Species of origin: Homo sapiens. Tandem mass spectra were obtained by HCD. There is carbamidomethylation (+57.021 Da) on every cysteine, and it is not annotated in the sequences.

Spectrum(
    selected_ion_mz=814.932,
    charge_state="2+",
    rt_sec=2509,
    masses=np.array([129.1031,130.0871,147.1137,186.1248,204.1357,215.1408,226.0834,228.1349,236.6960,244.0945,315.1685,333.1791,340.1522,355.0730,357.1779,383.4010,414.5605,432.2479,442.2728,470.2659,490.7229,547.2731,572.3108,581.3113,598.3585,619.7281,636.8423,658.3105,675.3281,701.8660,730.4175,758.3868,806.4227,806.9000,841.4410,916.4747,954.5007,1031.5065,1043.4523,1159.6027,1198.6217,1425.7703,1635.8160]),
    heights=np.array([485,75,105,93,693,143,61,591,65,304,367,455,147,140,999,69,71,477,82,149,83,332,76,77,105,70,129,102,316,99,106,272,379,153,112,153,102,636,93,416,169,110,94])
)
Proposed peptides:
1. LNELKDQIQDVEGK (99%)
PTMs: none
Chemical formula: C69H117N19O26
Species: Homo sapiens
Precursor neutral mass: 1627.849 Da
Assigned peaks: 147.11 [y1] | 204.14 [y2] | 333.18 [y3] | 432.25 [y4] | 547.27 [y5] | 675.33 [y6] | 916.47 [y8] | 1031.51 [y9] | 1159.60 [y10] | 636.84 [y11 2+] | 758.39 [y13 2+] | 228.13 [b2] | 357.18 [b3] | 470.27 [b4] | 598.36 [b5] | 841.44 [b7] | 129.10 [y1-H2O] | 130.09 [y1-NH3] | 186.12 [y2-H2O] | 315.17 [y3-H2O] | 658.31 [y6-NH3] | 340.15 [b3-NH3] | 806.42 [precursor-NH3 2+] | 226.08 [internal NE-H2O] | 244.09 [internal NE]